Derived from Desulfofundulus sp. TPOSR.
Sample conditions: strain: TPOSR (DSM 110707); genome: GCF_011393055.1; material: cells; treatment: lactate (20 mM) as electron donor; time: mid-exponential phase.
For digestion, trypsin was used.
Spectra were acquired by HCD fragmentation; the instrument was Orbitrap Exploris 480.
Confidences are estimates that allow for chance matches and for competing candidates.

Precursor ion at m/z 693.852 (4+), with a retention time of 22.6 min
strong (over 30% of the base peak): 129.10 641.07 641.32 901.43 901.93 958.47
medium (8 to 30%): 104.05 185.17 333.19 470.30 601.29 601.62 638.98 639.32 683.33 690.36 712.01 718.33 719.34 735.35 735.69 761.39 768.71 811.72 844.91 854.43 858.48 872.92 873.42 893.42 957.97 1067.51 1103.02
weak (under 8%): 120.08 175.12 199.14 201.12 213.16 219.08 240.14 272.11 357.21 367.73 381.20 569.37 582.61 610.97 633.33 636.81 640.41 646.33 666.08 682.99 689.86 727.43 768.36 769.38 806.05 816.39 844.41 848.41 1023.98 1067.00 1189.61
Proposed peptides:
1. LVKEVASMLGGGGGGRPDMAQAGGKDASR	firm
Mods: none; Elemental formula: C113H194N38O39S2; Intensity explained: 45%; Bond coverage: 14 of 28; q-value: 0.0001; Measured neutral mass: 2771.379 Da; Residues the ladder does not order: L1-V2, K3-E4, G12-Q21, G24-D26, A27-S28
Peak annotations:
104.05,imm. M
175.12,y1
185.17,a2
213.16,b2
333.19,y3
357.21,int(VKE)
381.20,y8(2+)
470.30,b4
569.37,b5
601.29,y20(3+)
601.62,y20(3+)+i
633.33,y6
638.98,y21(3+)
640.41,b6
690.36,y7
727.43,b7
735.35,y24(3+)
735.69,y24(3+)+i
761.39,y8
844.41,y18(2+)
844.91,y18(2+)+i
858.48,b8
872.92,y19(2+)
901.43,y20(2+)
901.93,y20(2+)+i
957.97,y21(2+)
1067.00,y23(2+)
1067.51,y23(2+)+i